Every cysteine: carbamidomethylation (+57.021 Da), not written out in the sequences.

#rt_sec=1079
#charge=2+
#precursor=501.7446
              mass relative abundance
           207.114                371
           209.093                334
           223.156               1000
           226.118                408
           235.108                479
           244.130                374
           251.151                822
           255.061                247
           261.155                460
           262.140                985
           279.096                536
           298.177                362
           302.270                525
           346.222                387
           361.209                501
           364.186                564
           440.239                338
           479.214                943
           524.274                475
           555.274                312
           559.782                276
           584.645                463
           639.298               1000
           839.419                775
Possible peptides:
1. YK(lac)DYVDK (0.75)
2. something else (0.25)
Peak annotations:
639.298: y5+
262.140: y2+
479.214: b3+
839.419: y6+
364.186: b2+
279.096: int DY
361.209: y3+
524.274: y4+
244.130: y2-H2O+

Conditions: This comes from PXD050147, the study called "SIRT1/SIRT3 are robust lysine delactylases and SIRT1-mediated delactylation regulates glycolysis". The biological material was derived from Homo sapiens. HepG2 cell lysates were digested in solution with trypsin. Peptides were enriched with pan anti-Kla or pan anti-Kac antibody beads in NETN buffer, eluted with 0.1% TFA, and analysed label-free on a Q Exactive HF. Sample conditions: strain: HepG2; material: cells; health: hepatoblastoma; genotype: SIRT1 knockout; extract: lysine lactylation peptide enrichment (pan anti-Kla). The protein sample was treated with trypsin for digestion. Fragmentation by HCD; spectra measured on Q Exactive HF.